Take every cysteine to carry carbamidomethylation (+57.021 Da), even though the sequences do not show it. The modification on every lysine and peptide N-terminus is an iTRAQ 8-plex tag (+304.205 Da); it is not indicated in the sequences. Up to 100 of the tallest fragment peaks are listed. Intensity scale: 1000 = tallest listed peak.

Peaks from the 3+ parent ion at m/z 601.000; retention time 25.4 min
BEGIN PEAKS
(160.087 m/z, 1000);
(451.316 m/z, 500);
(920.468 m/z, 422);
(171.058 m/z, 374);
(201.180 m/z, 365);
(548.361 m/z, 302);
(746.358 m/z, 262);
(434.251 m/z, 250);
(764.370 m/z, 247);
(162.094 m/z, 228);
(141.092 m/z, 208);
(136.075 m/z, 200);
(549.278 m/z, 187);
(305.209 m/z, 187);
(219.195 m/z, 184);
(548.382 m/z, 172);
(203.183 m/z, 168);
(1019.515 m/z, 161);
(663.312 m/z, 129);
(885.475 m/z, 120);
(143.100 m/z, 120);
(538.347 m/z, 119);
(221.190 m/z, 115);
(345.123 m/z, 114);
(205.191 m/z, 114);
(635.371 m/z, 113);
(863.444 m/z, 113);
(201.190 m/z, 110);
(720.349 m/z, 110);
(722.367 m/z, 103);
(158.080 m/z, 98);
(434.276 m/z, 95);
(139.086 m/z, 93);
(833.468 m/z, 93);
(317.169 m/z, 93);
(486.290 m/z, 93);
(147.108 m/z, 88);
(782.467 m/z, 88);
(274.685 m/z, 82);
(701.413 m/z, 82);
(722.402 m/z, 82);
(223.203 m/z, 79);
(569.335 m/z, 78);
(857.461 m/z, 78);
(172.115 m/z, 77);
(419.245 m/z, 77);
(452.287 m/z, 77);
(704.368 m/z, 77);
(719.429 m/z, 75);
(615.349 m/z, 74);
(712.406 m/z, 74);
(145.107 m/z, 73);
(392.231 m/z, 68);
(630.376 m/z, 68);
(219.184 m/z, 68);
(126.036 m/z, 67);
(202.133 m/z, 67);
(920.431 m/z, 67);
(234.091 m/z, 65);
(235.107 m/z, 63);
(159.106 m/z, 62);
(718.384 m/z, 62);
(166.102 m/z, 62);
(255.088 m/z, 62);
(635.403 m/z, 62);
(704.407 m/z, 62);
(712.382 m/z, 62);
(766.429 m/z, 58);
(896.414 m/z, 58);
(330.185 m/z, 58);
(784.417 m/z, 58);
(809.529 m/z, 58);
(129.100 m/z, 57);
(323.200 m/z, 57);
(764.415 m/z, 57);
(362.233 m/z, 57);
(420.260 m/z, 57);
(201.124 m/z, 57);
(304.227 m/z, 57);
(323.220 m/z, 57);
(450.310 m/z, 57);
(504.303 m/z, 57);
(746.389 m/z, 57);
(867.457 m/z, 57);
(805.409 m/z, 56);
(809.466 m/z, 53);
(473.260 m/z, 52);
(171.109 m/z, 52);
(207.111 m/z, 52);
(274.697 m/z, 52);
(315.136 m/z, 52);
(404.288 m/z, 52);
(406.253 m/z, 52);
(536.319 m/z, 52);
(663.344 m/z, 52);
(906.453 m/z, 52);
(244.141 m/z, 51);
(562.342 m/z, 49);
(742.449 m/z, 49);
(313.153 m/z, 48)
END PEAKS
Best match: EDGGTVGVFSPK (very strong)
Mods: only the fixed ones; Chemical formula: C66[13C]14H129N19[15N]2O25; Backbone bonds with an ion: 10 of 11; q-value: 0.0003; Taxon: Mus musculus
Ion assignments:
| m/z | ion |
|---|---|
| 274.69 | y2++ |
| 305.21 | tag ion |
| 406.25 | a1+ |
| 434.25 | b1+ |
| 451.32 | y1+ |
| 548.36 | y2+ |
| 549.28 | b2+ |
| 635.40 | y3+ |
| 663.31 | b4+ |
| 746.36 | b5-H2O+ |
| 764.37 | b5+ |
| 782.47 | y4+ |
| 863.44 | b6+ |
| 920.47 | b7+ |
| 1019.52 | b8+ |

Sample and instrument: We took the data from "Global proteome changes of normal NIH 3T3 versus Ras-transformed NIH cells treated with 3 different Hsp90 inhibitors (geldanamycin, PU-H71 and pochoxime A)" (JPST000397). Material from Mus musculus was analysed. An isogenic pair of normal and Ras-transformed NIH-3T3 mouse fibroblasts was used to test how three chemically different Hsp90 inhibitors (geldanamycin, PU-H71, pochoxime A) change the proteome, and whether transformed cells are more sensitive. Cells were treated at IC25 doses or with DMSO for 24 h, and the eight conditions were multiplexed with iTRAQ 8-plex in three biological experiments, each fractionated before LC-MS/MS. The sample: material: cultured fibroblast cells; time: 24 h treatment; medium: DMEM with 10% fetal bovine serum; mixed in run: normal NIH-3T3 and Ras-transformed NIH-3T3 cells treated with vehicle (DMSO), geldanamycin, PU-H71 or pochoxime A. Peptides were generated by digestion with trypsin. Data acquired on TripleTOF 5600.